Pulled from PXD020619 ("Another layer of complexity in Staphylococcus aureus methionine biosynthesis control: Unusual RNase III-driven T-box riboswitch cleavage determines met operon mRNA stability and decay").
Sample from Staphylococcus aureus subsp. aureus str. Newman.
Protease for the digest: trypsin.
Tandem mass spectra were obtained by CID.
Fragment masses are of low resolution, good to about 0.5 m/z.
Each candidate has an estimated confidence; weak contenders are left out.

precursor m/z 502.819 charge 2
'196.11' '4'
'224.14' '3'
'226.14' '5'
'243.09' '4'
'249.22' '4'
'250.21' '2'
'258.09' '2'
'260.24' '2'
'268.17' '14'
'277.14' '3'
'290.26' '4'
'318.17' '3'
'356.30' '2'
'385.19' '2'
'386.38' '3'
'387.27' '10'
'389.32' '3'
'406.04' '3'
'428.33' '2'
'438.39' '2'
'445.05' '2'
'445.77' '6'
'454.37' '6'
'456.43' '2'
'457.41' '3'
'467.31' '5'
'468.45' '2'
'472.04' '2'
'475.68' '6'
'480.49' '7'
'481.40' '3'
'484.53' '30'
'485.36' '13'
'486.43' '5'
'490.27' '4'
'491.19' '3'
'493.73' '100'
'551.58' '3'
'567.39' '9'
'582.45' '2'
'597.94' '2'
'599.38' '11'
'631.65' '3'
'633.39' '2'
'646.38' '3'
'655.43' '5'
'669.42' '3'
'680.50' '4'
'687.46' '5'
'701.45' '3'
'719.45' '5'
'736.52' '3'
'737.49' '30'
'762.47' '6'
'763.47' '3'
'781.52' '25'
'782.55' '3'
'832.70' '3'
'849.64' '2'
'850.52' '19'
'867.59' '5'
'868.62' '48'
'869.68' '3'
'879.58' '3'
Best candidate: K[Label:13C(6)15N(2)]STIIGEIK[Label:13C(6)15N(2)], 0.99
Chemical formula: C32[13C]12H81N7[15N]4O14 | Calculated monoisotopic mass: 1003.6248 Da | Explained intensity: 56% | Protein match: Proline dipeptidase (NWMN_1434, A0A0H3KCW8) | Protein positions: 72-80 | Species: Staphylococcus aureus | Neutral mass: 1003.623 Da | Residues the ladder does not order: G6-E7
Identified fragments:
m/z 196.11: a2
m/z 224.14: b2
m/z 268.17: y2
m/z 438.39: b4
m/z 454.37: y4
m/z 493.73: precursor-H2O^2+
m/z 567.39: y5
m/z 680.50: y6
m/z 719.45: b7-H2O
m/z 737.49: b7
m/z 781.52: y7
m/z 782.55: y7 M+1
m/z 850.52: b8
m/z 868.62: y8
m/z 869.68: y8 M+1